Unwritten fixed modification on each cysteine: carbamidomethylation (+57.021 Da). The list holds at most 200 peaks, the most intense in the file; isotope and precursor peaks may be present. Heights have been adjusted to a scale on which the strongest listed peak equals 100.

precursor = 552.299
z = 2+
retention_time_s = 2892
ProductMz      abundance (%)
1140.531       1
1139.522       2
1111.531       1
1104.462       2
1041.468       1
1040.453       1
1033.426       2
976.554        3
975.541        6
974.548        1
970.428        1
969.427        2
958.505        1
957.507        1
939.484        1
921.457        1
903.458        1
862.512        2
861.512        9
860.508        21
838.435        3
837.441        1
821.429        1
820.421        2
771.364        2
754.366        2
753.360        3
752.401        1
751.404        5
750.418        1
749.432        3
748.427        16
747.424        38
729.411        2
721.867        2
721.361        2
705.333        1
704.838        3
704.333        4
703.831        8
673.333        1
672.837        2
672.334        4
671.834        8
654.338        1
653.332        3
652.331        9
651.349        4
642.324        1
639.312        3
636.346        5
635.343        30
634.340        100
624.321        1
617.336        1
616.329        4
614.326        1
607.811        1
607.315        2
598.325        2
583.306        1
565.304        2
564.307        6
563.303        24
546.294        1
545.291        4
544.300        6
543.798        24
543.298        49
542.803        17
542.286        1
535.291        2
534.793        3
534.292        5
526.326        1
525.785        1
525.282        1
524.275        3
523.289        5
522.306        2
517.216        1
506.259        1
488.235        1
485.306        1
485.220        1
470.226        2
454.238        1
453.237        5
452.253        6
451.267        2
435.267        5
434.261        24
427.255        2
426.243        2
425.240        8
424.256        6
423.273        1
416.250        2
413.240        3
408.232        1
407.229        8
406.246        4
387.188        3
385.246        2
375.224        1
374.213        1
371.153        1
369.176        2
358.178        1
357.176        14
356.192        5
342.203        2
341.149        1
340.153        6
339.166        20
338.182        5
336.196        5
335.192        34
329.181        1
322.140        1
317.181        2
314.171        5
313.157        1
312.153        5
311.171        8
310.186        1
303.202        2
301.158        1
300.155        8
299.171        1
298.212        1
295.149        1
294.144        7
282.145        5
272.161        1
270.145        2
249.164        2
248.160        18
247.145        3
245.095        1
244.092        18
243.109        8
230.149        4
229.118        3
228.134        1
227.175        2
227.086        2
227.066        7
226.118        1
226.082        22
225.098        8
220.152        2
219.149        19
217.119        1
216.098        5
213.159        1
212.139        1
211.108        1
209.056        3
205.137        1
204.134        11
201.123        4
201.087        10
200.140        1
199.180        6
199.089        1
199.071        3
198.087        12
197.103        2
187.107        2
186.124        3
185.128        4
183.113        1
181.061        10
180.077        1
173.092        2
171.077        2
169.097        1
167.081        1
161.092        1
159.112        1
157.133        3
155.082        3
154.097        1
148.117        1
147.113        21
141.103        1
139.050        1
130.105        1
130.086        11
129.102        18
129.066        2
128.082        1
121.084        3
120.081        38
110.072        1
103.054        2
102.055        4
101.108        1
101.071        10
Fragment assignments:
y1	147.11
y2	248.16
y3	335.19
y4	434.26
y5	563.30
y6	634.34
y7	747.42
y7^2	374.21
y8	860.51
y9	975.54
b2	244.09
b3	357.18
y1-H2O	129.10
y1-NH3	130.09
y2-H2O	230.15
y3-H2O	317.18
y4-H2O	416.25
y5-H2O	545.29
y6-H2O	616.33
y7-H2O	729.41
y9-NH3	958.51
b2-H2O	226.08
b2-NH3	227.07
b3-H2O	339.17
b3-NH3	340.15
b4-H2O	452.25
b4-NH3	453.24
b5-H2O	523.29
b5-NH3	524.28
b6-H2O	652.33
b7-H2O	751.40
b8-H2O	838.44
b9-H2O	939.48
a1	101.07
a2	216.10
a3	329.18
precursor-H2O^2	543.30
internal-IA-CO	157.13
internal-VS-CO	159.11
internal-VS-H2O	169.10
internal-AE-CO	173.09
internal-IA	185.13
internal-VS	187.11
internal-LI-CO	199.18
internal-AE	201.09
internal-N(+0.98)L-CO	201.12
internal-LI	227.18
internal-N(+0.98)L	229.12
internal-AEV-H2O	282.15
internal-LIA	298.21
internal-AEV	300.16
internal-IAE	314.17
internal-N(+0.98)LI	342.20
internal-AEVS	387.19
internal-N(+0.98)LIA	413.24
internal-LIAE	427.26
imm. K	101.11
imm. E	102.06
y1-H2O+i	130.11
y1+i	148.12
b2-H2O+i	227.09
b2+i	245.10
y2+i	249.16
internal-AEV+i	301.16
y3+i	336.20
b3+i	358.18
y4+i	435.27
b4-NH3+i	454.24
b5-NH3+i	525.28
precursor-H2O^2+i	543.80
precursor-H2O^2+2i	544.30
y5-H2O+i	546.29
y5+i	564.31
y6-H2O+i	617.34
y6+i	635.34
y6+2i	636.35
b6-H2O+i	653.33
b6-H2O+2i	654.34
y7+i	748.43
y7+2i	749.43
b7-H2O+i	752.40
y8+i	861.51
y8+2i	862.51
Best candidate: QN(+0.98)LIAEVSTK
Posterior probability: 95%
Mods: deamidation on N2 | Molecular formula: C47H82N12O18 | From protein: Carbamoyl-phosphate synthase [ammonia], mitochondrial (CPS1, P31327) | Residues the ladder does not order: none

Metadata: Organism of origin: Homo sapiens. Peptides were produced with trypsin as the protease. How were the ions fragmented? By HCD.